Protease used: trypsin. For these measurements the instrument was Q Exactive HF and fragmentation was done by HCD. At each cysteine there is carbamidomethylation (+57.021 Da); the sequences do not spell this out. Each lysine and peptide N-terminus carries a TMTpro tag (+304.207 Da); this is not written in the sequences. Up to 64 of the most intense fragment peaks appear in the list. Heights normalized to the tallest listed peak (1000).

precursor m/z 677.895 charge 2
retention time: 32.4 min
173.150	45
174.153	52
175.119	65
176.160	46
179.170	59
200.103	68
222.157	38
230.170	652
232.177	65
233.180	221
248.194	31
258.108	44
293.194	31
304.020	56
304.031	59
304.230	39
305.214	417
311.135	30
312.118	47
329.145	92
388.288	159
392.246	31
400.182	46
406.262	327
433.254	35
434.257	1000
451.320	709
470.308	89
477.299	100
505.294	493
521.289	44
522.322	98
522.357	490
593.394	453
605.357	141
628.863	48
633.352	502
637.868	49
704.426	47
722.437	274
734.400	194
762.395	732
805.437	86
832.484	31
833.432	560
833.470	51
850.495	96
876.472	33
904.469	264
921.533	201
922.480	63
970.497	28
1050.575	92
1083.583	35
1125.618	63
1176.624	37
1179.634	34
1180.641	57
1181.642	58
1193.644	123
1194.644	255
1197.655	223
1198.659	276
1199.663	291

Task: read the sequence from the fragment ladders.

Since the precursor at m/z 677.895 has charge 2+, its neutral mass is 1353.775 Da.

Here is the y series, read from the C-terminus and starting from water plus a proton (19.018):
y1 451.320: +432.302 = K(+304.21)
y2 522.357: +71.037 = A
y3 593.394: +71.037 = A
y4 722.437: +129.043 = E
y5 850.495: +128.058 = Q
y6 921.533: +71.038 = A
The whole peptide (MH+) lies 433.25 above the last y ion, matching E with the terminal +304.21

b series, N-terminal end first, starting from the mass of a proton (1.007):
b1 434.257: +433.250 = E with the terminal +304.21
b2 505.294: +71.037 = A
b3 633.352: +128.058 = Q
b4 762.395: +129.043 = E
b5 833.432: +71.037 = A
b6 904.469: +71.037 = A
MH+ less water exceeds the last b ion by 432.30, corresponding to K(+304.21)

Peptide match EAQEAAK; calc. mass 1353.775 Da.

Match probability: 99%
Marked peaks: y1 at 451.320, y2 at 522.357, y3 at 593.394, y4 at 722.437, y5 at 850.495, y6 at 921.533, b1 at 434.257, b2 at 505.294, b3 at 633.352, b4 at 762.395, b5 at 833.432, b6 at 904.469, y4-H2O at 704.426, y5-H2O at 832.484, y5-NH3 at 833.470, a1 at 406.262, a2 at 477.299, a3 at 605.357, a4 at 734.400, a5 at 805.437, a6 at 876.472, internal AQ at 200.103, internal QE at 258.108, internal AQE-H2O at 311.135, internal AQE at 329.145, internal AQEA at 400.182, whole tag at 305.214